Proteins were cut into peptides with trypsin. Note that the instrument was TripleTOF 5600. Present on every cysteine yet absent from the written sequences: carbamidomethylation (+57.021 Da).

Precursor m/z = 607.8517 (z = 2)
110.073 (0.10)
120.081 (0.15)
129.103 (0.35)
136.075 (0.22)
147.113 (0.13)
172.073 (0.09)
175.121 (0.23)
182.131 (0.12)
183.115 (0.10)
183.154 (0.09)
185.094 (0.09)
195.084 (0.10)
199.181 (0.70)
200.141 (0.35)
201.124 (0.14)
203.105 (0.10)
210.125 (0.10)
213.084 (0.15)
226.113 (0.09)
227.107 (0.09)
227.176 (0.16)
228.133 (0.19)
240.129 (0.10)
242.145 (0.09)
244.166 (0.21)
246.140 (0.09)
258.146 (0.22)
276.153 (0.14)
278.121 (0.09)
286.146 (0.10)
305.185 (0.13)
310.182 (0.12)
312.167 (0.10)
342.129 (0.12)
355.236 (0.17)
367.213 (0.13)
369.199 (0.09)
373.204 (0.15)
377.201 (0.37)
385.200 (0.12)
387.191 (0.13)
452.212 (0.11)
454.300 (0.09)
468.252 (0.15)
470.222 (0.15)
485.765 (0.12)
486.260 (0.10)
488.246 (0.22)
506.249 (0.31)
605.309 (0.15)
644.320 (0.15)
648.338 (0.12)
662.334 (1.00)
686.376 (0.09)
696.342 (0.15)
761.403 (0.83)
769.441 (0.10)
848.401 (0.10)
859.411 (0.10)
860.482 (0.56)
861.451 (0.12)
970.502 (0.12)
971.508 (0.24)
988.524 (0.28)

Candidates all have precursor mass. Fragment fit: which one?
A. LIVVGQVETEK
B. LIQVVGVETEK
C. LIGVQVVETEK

LIQVVGVETEK, choice B.

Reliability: very high, 99%
Assigned peaks: y1-H2O (129.103); y1 (147.113); a2 (199.181); internal QV-CO (200.141); b2 (227.176); internal QV (228.133); y2-H2O (258.146); y2 (276.153); b3 (355.236); y3 (377.201); b4 (454.300); y9-H2O++ (485.765); y9-NH3++ (486.260); y4 (506.249); y5 (605.309); y6-H2O (644.320); y6 (662.334); y7 (761.403); y8 (860.482); y9-H2O (970.502); y9-NH3 (971.508); y9 (988.524)